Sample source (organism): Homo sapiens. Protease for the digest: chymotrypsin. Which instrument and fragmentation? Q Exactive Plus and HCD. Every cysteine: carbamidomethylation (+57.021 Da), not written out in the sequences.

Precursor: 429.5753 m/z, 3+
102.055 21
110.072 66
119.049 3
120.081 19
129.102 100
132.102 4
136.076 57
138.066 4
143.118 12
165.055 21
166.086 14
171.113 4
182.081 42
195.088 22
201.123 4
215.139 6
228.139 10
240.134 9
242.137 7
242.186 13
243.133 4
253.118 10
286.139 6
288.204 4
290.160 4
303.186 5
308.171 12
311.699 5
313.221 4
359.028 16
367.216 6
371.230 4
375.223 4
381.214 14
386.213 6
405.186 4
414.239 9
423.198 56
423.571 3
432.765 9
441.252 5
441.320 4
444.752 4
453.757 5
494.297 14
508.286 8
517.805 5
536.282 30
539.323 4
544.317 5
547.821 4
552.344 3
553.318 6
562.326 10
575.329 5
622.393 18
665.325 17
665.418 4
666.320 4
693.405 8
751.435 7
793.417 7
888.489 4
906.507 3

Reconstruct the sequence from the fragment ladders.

The precursor has m/z 429.5753 and charge 3+, which gives a neutral mass of 1285.704 Da.

y-ion series, C-terminus onward, starting at 19.018 (water plus a proton):
y1 182.081: +163.063 = Y
y2 253.118: +71.037 = A
y3 381.214: +128.096 = K
y4 494.297: +113.083 = L/I
y5 622.393: +128.096 = K
y6 751.435: +129.042 = E
End of the y ladder to MH+: 535.28 = residues left unassigned

The b series goes from the N-terminus, and its starting value is a proton (1.007):
b2 195.088: +194.081 = perhaps G + H (order unknown)
b3 308.171: +113.083 = L/I
b4 423.198: +115.027 = D
b5 536.282: +113.084 = L/I
b6 665.325: +129.043 = E
b7 793.417: +128.092 = K
b8 906.507: +113.090 = L/I
From the last b ion to the whole peptide (MH+ - H2O): 362.19 = residues left unassigned

Result: <194.081>LDLEKLKAY, incomplete where a mass is shown. Read L as L or I.

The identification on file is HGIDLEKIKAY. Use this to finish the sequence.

HG accounts for the 194.081 gap (calc. 194.080).
Whole peptide: calculated 1285.703 Da, measured 1285.704.

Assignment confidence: secure, 99%
Peak assignments:
- y1, 182.081
- y2, 253.118
- y3, 381.214
- y4, 494.297
- y5, 622.393
- y5^2, 311.699
- y6, 751.435
- y7^2, 432.765
- y10^2, 575.329
- b2, 195.088
- b3, 308.171
- b4, 423.198
- b5, 536.282
- b6, 665.325
- b7, 793.417
- b8, 906.507
- b8^2, 453.757
- b9^2, 517.805
- b10^2, 553.318
- y5-NH3^2, 303.186
- y6-H2O^2, 367.216
- b3-H2O, 290.160
- b4-H2O, 405.186
- b8-H2O, 888.489
- b8-H2O^2, 444.752
- b10-H2O^2, 544.317
- a5, 508.286
- prec-H2O^3, 423.571
- internal-GI-CO, 143.118
- internal-GI, 171.113
- internal-LE-CO, 215.139
- internal-KI, 242.186
- internal-LE, 243.133
- internal-GID, 286.139
- internal-IKA, 313.221
- internal-LEK, 371.230
- internal-KIKA, 441.320
- imm. E, 102.055
- imm. H, 110.072
- imm. Y, 136.076